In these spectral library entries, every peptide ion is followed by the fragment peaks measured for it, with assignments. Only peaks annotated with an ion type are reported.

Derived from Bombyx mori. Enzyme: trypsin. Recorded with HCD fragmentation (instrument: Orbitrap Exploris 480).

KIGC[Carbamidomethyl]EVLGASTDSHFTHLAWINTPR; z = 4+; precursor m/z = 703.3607
-----
(218.061 106) int GC[Carbamidomethyl]
(225.100 58) int SH
(242.188 86) b2
(255.147 152) y2-NH3
(258.124 46) int AW
(272.175 236) y2
(290.084 44) int C[Carbamidomethyl]E
(344.181 59) b6++
(373.222 99) y3
(385.205 60) y6-NH3++
(386.183 46) int HFT
(389.150 43) int C[Carbamidomethyl]EV
(446.173 134) int GC[Carbamidomethyl]EV
(470.241 53) y4-NH3
(487.266 594) y4
(571.254 49) b5-NH3
(588.286 339) b5
(600.351 530) y5
(614.298 91) b17+++
(659.364 153) a6
(675.673 49) b19+++
(687.355 553) b6
(728.353 67) b14++
(746.899 97) y12++
(747.396 100) y12++ M+1
(772.442 124) a7
(786.432 785) y6
(790.416 151) y13++
(800.441 162) b7
(801.888 73) b15++
(843.409 133) b16-H2O++
(847.930 130) y14++
(852.413 194) b16++
(857.467 999) b8
(898.452 169) y15++
(911.937 74) b17-H2O++
(920.945 180) b17++
(928.500 159) b9
(941.970 197) y16++
(970.554 241) y8
(977.490 113) b18++
(996.997 67) y18-H2O++
(997.497 120) y18-H2O++ M+1
(1006.000 388) y18++
(1013.011 94) b19++
(1062.545 145) y19++
(1107.614 182) y9
(1208.661 218) y10
(1231.604 66) b12
(1355.735 166) y11
-----
Assignment confidence: 99%